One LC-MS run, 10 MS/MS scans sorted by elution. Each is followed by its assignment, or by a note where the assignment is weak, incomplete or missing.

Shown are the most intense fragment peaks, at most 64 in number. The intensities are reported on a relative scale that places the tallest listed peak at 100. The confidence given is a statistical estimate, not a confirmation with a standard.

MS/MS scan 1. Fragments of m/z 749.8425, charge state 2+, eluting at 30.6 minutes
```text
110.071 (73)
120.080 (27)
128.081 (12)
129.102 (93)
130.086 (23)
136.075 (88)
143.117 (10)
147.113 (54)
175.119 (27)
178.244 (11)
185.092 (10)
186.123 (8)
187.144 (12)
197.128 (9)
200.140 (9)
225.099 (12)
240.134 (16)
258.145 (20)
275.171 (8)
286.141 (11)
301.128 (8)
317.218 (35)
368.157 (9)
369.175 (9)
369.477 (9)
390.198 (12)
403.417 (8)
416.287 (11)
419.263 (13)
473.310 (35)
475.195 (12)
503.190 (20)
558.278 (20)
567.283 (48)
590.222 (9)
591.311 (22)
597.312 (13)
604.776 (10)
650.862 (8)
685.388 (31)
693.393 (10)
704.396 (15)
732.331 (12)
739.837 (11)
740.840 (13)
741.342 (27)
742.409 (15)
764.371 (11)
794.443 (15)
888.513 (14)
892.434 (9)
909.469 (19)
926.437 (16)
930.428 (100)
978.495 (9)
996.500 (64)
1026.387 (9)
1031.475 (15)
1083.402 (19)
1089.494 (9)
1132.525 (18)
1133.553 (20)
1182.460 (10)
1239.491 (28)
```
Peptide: unassigned
Measured neutral mass: 1497.670 Da

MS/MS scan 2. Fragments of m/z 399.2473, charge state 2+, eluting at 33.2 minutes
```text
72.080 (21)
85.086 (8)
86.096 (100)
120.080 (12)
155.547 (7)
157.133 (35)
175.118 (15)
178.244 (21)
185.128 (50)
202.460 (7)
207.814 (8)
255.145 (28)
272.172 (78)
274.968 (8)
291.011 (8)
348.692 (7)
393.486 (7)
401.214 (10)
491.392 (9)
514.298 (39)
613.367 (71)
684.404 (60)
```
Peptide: IAVLEPR - 0.99
Share of listed intensity explained: 83%
Measured neutral mass: 796.480 Da
Marked peaks: 72.080: Imm-V | 86.096: Imm-L/I | 157.133: a2 | 175.118: y1 | 185.128: b2 | 255.145: y2-NH3 | 272.172: y2 | 401.214: y3 | 514.298: y4 | 613.367: y5 | 684.404: y6

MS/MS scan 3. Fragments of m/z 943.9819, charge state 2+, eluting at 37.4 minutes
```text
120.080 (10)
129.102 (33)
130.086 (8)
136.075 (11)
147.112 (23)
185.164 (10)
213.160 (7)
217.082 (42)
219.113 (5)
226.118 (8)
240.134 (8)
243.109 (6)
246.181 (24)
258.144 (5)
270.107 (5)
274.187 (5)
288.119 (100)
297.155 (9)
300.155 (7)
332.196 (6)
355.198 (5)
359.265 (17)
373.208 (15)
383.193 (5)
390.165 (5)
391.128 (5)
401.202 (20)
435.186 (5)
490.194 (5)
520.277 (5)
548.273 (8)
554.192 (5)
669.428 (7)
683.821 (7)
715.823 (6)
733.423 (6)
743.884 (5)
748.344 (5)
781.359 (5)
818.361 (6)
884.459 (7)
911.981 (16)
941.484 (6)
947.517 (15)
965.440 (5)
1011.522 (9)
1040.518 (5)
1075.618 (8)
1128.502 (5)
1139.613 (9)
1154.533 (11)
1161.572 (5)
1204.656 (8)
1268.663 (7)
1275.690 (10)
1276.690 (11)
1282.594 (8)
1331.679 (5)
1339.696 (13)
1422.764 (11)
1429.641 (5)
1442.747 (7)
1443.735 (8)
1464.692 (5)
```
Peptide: TDALFAEKYDQM(ox)VIVK - 0.99
Share of listed intensity explained: 84%
Measured neutral mass: 1885.949 Da
Marked peaks: 120.080: Imm-F | 129.102: y1-H2O | 130.086: y1-NH3 | 136.075: Imm-Y | 147.112: y1 | 185.164: int(VI-CO) | 213.160: int(VI) | 217.082: b2 | 219.113: int(FA) | 240.134: int(EK-H2O) | 246.181: y2 | 258.144: int(EK) | 270.107: b3-H2O | 288.119: b3 | 300.155: int(DAL) | 332.196: int(ALF) | 359.265: y3 | 373.208: a4 | 383.193: b4-H2O | 391.128: int(DQM(ox)) | 401.202: b4 | 490.194: int(DQM(ox)V) | 520.277: a5 | 548.273: b5 | 554.192: int(YDQM(ox)) | 669.428: y6-CH4SO | 733.423: y6 | 743.884: y12++ | 748.344: b7 | 884.459: y15-H2O++ | 911.981: p-CH4SO++ | 947.517: y8-CH4SO | 1011.522: y8 | 1075.618: y9-CH4SO | 1139.613: y9 | 1154.533: b10 | 1204.656: y10-CH4SO | 1268.663: y10 | 1275.690: y11-CH4SO | 1276.690: y11-CH4SO 13C | 1282.594: b11 | 1339.696: y11 | 1422.764: y12-CH4SO | 1429.641: b12 | 1464.692: b13-CH4SO

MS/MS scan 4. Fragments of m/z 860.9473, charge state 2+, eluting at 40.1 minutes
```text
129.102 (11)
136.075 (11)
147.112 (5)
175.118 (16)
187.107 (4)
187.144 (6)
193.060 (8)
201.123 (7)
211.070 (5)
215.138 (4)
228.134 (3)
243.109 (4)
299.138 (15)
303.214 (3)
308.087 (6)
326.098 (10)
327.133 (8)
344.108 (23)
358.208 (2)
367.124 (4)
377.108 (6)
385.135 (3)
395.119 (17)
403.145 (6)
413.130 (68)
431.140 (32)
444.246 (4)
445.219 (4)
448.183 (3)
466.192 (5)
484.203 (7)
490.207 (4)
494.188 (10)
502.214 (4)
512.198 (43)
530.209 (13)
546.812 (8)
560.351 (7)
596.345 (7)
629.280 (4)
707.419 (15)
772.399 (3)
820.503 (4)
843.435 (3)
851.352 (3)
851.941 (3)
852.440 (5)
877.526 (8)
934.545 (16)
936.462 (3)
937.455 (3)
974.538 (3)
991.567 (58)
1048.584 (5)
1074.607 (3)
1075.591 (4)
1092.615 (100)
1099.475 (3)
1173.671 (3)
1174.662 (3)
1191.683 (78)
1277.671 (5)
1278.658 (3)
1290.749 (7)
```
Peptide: (ac)-EGDSVVTGGGIFGTVKR - 0.85; alternatively something unlisted - 0.15
Share of listed intensity explained: 76%
Measured neutral mass: 1719.880 Da
Marked peaks: 175.118: y1 | 187.107: int(SV) | 201.123: int(VT) | 211.070: b2-H2O | 228.134: int(GGI) | 303.214: y2 | 326.098: b3-H2O | 344.108: b3 | 403.145: a4 | 413.130: b4-H2O | 431.140: b4 | 502.214: a5 | 512.198: b5-H2O | 530.209: b5 | 546.812: y11++ | 560.351: y5 | 596.345: y12++ | 629.280: b6 | 707.419: y6 | 820.503: y7 | 851.941: p-H2O++ | 852.440: p-NH3++ | 877.526: y8 | 934.545: y9 | 974.538: y10-NH3 | 991.567: y10 | 1074.607: y11-H2O | 1075.591: y11-NH3 | 1092.615: y11 | 1173.671: y12-H2O | 1174.662: y12-NH3 | 1191.683: y12 | 1290.749: y13

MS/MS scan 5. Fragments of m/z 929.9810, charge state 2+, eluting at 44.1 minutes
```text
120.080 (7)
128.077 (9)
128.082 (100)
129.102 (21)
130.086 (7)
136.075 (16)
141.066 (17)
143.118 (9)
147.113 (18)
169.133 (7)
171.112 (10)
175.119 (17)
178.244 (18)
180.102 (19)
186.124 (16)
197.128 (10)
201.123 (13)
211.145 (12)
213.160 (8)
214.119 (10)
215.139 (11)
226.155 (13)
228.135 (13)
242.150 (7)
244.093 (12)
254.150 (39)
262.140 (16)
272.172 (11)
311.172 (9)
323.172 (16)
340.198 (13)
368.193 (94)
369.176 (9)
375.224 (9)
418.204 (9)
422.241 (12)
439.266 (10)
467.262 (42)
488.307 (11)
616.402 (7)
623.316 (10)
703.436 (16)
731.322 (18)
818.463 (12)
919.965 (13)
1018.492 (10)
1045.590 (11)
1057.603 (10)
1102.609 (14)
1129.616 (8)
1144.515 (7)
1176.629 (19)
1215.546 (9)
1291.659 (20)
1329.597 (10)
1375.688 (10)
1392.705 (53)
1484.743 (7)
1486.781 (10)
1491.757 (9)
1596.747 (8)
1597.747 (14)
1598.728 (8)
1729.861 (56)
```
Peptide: (+26)-GGLNVTDMNLDSKLLDK - 0.90
Share of listed intensity explained: 50%
Measured neutral mass: 1857.947 Da
Marked peaks: 129.102: y1-H2O | 130.086: y1-NH3 | 141.066: b2 | 143.118: int(GL-CO) | 147.113: y1 | 171.112: int(GL) | 186.124: int(NV-CO) | 201.123: int(VT) | 214.119: int(NV) | 226.155: a3 | 228.135: int(LN) | 254.150: b3 | 262.140: y2 | 340.198: a4 | 368.193: b4 | 375.224: y3 | 439.266: a5 | 467.262: b5 | 488.307: y4 | 616.402: y5 | 703.436: y6 | 818.463: y7 | 1045.590: y9 | 1176.629: y10 | 1291.659: y11 | 1375.688: y12-NH3 | 1392.705: y12 | 1484.743: b14

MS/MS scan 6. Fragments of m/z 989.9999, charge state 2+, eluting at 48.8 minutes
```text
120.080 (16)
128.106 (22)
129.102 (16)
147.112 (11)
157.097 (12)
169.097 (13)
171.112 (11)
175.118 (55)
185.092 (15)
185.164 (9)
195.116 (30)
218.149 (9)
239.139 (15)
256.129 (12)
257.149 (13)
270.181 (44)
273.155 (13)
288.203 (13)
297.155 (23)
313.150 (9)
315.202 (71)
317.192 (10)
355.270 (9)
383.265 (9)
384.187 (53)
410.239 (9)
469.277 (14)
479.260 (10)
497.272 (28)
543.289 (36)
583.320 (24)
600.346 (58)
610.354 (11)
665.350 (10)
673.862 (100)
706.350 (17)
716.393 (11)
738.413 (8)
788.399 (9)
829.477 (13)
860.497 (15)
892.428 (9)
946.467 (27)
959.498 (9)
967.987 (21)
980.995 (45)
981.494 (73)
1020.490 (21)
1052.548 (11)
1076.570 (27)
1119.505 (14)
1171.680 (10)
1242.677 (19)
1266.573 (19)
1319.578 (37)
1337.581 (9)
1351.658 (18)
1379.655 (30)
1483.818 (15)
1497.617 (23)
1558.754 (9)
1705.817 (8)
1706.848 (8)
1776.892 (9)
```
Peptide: (ac)-ITFGGDNRSEFIPTNLR - 0.80; alternatively something unlisted - 0.20
Measured neutral mass: 1977.985 Da
Marked peaks: 120.080: Imm-F | 128.106: a1 | 175.118: y1 | 239.139: b2-H2O | 257.149: b2 | 288.203: y2 | 313.150: int(PTN) | 583.320: y5-NH3 | 600.346: y5 | 665.350: y11-NH3++ | 673.862: y11++ | 788.399: y14++ | 860.497: y7 | 980.995: p-H2O++ | 981.494: p-NH3++ | 1076.570: y9 | 1119.505: b10 | 1266.573: b11 | 1351.658: a12 | 1379.655: b12 | 1558.754: y14-NH3 | 1705.817: y15-NH3

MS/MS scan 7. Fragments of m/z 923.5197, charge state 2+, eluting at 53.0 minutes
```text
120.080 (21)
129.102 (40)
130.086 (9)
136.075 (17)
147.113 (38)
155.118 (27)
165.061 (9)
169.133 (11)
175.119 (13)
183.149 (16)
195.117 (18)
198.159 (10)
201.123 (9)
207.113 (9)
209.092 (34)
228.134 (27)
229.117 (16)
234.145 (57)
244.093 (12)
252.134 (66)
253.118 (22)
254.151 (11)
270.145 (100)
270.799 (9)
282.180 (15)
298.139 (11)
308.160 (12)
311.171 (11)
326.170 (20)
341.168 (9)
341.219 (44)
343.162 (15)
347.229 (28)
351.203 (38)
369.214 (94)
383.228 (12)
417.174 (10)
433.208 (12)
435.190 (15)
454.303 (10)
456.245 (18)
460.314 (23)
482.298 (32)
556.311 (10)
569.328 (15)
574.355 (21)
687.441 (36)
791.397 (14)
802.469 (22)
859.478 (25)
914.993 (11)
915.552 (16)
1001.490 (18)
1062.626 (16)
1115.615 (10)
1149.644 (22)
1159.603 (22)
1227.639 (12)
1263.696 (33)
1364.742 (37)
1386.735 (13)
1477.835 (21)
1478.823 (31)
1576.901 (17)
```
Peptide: (+26)-DKVLTNSFLDLNLISK - 0.85; alternatively something unlisted - 0.15
Share of listed intensity explained: 68%
Measured neutral mass: 1845.025 Da
Marked peaks: 120.080: Imm-F | 129.102: y1-H2O | 130.086: y1-NH3 | 147.113: y1 | 201.123: int(IS) | 228.134: int(LN) | 229.117: int(LD) | 234.145: y2 | 252.134: b2-H2O | 253.118: b2-NH3 | 270.145: b2 | 341.219: a3 | 343.162: int(DLN) | 347.229: y3 | 351.203: b3-H2O | 369.214: b3 | 454.303: a4 | 456.245: int(LDLN) | 460.314: y4 | 482.298: b4 | 574.355: y5 | 687.441: y6 | 802.469: y7 | 915.552: y8 | 1062.626: y9 | 1149.644: y10 | 1159.603: b10 | 1263.696: y11 | 1364.742: y12 | 1386.735: b12 | 1477.835: y13 | 1576.901: y14

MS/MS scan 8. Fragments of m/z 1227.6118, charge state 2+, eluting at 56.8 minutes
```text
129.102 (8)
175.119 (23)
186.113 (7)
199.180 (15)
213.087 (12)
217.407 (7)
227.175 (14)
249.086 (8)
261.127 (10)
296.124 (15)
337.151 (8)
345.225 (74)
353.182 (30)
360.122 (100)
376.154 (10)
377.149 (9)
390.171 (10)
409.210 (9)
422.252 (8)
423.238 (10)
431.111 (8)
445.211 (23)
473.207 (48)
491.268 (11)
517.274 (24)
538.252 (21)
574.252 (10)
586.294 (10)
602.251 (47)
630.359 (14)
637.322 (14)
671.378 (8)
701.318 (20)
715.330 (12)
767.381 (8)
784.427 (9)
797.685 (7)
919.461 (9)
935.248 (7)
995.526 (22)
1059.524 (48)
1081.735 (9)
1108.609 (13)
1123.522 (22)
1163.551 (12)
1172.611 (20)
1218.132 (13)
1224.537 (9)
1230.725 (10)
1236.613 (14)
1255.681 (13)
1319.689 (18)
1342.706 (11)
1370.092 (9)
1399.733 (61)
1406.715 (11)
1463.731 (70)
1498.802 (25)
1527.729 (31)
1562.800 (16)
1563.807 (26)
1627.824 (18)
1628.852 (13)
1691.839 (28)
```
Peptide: ILPDM(ox)IEVGSFIGM(diox)AAMIGDGIR - 0.20; alternatively ILPDM(ox)IEVGSFIGMAAM(diox)IGDGIR - 0.15; alternatively something unlisted - 0.65
Measured neutral mass: 2453.209 Da
Marked peaks, taking the likeliest candidate: 175.119: y1 | 199.180: a2 | 227.175: b2 | 345.225: y3 | 517.274: y5 | 586.294: b5 | 630.359: y6 | 1123.522: y11 | 1236.613: y12 | 1527.729: y15

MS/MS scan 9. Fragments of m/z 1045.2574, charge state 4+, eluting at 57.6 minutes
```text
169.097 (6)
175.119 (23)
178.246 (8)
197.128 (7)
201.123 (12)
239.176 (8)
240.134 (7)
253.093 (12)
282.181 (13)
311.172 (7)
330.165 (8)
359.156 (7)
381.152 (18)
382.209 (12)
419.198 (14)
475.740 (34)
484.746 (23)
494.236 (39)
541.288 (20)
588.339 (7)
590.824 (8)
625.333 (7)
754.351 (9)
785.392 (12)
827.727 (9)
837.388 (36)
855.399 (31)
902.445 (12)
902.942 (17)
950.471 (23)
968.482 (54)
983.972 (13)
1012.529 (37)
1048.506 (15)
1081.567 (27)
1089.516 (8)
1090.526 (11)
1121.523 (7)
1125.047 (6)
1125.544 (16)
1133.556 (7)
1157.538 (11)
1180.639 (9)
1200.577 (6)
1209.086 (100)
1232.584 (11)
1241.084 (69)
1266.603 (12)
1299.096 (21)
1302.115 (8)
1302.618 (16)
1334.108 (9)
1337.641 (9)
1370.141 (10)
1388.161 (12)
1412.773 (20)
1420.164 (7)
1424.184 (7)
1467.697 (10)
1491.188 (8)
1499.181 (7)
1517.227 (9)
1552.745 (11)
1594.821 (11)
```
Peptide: DHGALPYTIIVSATAADPAAM(ox)QYYAPFAGAAIGEYFRDR picked at isotope +1 - 0.90
Share of listed intensity explained: 73%
Measured neutral mass: 4177.000 Da (M+1 peak)
Marked peaks: 169.097: int(PA) | 175.119: y1 | 240.134: int(PAA) | 253.093: b2 | 282.181: int(ALP) | 359.156: int(TAAD) | 381.152: b4 | 419.198: b8-H2O++ | 475.740: b9-H2O++ | 484.746: b9++ | 494.236: b5 | 541.288: b10++ | 588.339: int(PYTII) | 590.824: b11++ | 625.333: b12-H2O++ | 754.351: b7 | 785.392: y14++ | 827.727: y22+++ | 837.388: b8-H2O | 855.399: b8 | 902.445: y16++ | 902.942: y16++ 13C | 950.471: b9-H2O | 968.482: b9 | 983.972: y17++ | 1081.567: b10 | 1089.516: y19-CH4SO++ | 1121.523: y19++ | 1180.639: b11 | 1209.086: y22-CH4SO++ | 1232.584: y22-NH3++ | 1241.084: y22++ | 1302.115: y24-CH4SO++ | 1302.618: y24-CH4SO++ 13C | 1334.108: y24++ | 1388.161: y26-CH4SO++ | 1420.164: y26++ | 1499.181: y28++ | 1517.227: b30-H2O++ | 1552.745: y14-NH3

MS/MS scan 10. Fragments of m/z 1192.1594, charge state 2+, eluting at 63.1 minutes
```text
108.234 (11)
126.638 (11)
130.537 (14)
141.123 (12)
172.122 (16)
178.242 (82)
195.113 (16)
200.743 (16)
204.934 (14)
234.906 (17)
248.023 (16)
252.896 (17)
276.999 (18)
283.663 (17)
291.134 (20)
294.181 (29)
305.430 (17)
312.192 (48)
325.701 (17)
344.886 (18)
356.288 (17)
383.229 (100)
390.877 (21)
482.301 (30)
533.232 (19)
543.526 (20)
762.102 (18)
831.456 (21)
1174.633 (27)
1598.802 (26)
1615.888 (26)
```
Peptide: (+26)-VSVAVNTANLTITEIENGISLAK - 0.40; alternatively something unlisted - 0.60
Measured neutral mass: 2382.304 Da
Marked peaks: 195.113: b2-H2O | 294.181: b3-H2O | 312.192: b3 | 383.229: b4 | 482.301: b5 | 831.456: y8 | 1174.633: y11 | 1615.888: y15

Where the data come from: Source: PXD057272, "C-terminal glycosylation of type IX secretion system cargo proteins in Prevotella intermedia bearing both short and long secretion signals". Taxon: Prevotella intermedia ATCC 25611 = DSM 20706. Sample details: strain: ATCC 25611; medium: brain-heart infusion and tryptic soy broth with hemin, vitamin K and cysteine; time: 24 h growth. The sample was digested using trypsin. Data were collected on Orbitrap Fusion Lumos.